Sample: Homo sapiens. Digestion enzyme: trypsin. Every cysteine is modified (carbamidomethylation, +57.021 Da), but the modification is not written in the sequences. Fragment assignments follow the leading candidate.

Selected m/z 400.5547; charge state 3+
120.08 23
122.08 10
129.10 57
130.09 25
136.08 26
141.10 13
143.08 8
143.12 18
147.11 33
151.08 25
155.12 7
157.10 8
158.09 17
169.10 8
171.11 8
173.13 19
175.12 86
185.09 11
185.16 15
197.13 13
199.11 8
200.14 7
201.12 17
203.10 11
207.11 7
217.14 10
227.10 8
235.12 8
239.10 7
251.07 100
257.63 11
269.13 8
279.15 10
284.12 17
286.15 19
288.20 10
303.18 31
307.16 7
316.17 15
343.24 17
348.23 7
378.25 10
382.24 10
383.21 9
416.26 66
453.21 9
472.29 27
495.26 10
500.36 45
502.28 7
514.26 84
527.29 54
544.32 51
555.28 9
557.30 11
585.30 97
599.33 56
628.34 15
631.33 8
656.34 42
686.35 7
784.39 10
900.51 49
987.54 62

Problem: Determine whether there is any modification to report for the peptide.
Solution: None.

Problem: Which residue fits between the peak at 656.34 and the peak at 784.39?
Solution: For a gap of 128.05, the match is glutamine (Q), with residue mass 128.06.

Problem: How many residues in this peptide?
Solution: Residues: 10.

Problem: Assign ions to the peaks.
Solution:
- y1 +R, 175.12
- y2 +Q, 303.18
- y3 +L, 416.26
- y4 +Q, 544.32
- b4, 514.26
- b4^2, 257.63
- b5 +A, 585.30
- b6 +A, 656.34
- b7 +Q, 784.39
- y1-17, 158.09
- y2-17, 286.15
- y4-17, 527.29
- a5, 557.30
- a6, 628.34

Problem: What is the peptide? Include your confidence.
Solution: LREDAAQLQR [confident, 99%]

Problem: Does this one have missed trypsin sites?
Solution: n = 1; after R2.

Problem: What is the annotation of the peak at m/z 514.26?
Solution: Peak at m/z 514.26, assigned b4: the first 4 residues (LRED), charge 1+.

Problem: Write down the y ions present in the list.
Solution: y1, y2, y3 and y4.